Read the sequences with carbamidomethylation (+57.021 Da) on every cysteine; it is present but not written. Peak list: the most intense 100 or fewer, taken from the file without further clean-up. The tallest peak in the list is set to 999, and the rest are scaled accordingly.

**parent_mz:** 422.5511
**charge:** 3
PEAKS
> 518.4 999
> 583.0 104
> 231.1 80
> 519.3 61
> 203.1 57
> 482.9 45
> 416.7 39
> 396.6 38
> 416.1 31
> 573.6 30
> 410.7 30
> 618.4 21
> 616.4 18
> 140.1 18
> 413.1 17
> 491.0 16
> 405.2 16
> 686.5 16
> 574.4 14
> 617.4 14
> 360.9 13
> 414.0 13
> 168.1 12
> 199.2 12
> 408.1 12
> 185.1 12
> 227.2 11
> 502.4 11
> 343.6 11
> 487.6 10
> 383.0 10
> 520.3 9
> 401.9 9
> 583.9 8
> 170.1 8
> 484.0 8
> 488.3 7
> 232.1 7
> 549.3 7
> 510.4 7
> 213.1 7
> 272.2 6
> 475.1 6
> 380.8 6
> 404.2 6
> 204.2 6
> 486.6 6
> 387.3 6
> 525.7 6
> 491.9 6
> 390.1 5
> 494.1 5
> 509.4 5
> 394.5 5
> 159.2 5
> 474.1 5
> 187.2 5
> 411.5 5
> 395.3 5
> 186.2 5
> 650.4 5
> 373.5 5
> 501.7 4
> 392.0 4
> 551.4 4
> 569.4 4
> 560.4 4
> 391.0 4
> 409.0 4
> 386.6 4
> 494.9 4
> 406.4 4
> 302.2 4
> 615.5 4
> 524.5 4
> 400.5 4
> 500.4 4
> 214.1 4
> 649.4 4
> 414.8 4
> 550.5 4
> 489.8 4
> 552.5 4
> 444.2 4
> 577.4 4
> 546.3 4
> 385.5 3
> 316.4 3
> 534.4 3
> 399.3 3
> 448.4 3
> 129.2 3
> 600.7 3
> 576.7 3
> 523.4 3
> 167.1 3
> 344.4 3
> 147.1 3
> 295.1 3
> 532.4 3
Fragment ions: [(482.9, "y9++"), (518.4, "y10++"), (583.0, "y11++"), (231.1, "b2"), (203.1, "a2")]
Peptide: TEADEALKGFGK
Confidence in the match: 0.99
Elemental formula: C55H88N14O20; Mass error: +1.2 ppm; Observed mass: 1264.631 Da

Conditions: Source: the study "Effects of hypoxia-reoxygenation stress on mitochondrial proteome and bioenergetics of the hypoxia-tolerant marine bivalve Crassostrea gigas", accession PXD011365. This one is from Magallana gigas. Sample details: material: gill mitochondria; extract: phosphoprotein-enriched mitochondrial proteins. Proteolysis was carried out with trypsin. Expect fragment mass errors of up to 0.5 m/z.